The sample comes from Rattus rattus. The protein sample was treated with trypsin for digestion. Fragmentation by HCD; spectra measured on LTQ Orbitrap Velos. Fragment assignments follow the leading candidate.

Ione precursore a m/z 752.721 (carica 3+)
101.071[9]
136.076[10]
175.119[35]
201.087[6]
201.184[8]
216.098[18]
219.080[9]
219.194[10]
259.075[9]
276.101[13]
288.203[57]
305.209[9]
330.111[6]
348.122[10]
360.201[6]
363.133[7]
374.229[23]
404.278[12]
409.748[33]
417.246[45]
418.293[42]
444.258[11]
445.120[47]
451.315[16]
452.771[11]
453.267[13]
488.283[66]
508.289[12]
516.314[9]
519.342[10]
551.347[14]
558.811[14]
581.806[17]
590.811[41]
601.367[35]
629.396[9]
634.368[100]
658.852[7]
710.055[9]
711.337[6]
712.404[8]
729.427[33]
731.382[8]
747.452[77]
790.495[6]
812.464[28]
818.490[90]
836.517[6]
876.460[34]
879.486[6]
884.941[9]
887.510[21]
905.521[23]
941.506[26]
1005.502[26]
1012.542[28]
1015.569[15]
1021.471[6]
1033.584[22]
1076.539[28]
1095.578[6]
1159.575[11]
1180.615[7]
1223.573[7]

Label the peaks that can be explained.
101.07 [immonium Q], 175.12 [y1], 201.09 [int AE], 216.10 [int SQ], 219.08 [int M(ox)A], 276.10 [int QM(ox)], 288.20 [y2], 305.21 [tag ion], 330.11 [int M(ox)AE-H2O], 348.12 [int M(ox)AE], 363.13 [int SQM(ox)], 417.25 [y3], 418.29 [b1], 488.28 [y4], 519.34 [b2], 601.37 [y5], 634.37 [b3], 712.40 [y6-NH3], 729.43 [y6], 731.38 [precursor-CH4SO+++], 747.45 [b4], 790.50 [a5], 812.46 [y7-CH4SO], 818.49 [b5], 876.46 [y7], 887.51 [b6-H2O], 905.52 [b6], 941.51 [y8-CH4SO], 1005.50 [y8], 1012.54 [y9-CH4SO], 1015.57 [b7-H2O], 1033.58 [b7], 1076.54 [y9], 1159.58 [y10-CH4SO], 1180.62 [b8], 1223.57 [y10]

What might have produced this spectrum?
(itraq8)-LTDLASQM(ox)AEM(ox)QLAELR
Est. probability: 99%
Runners-up: n/a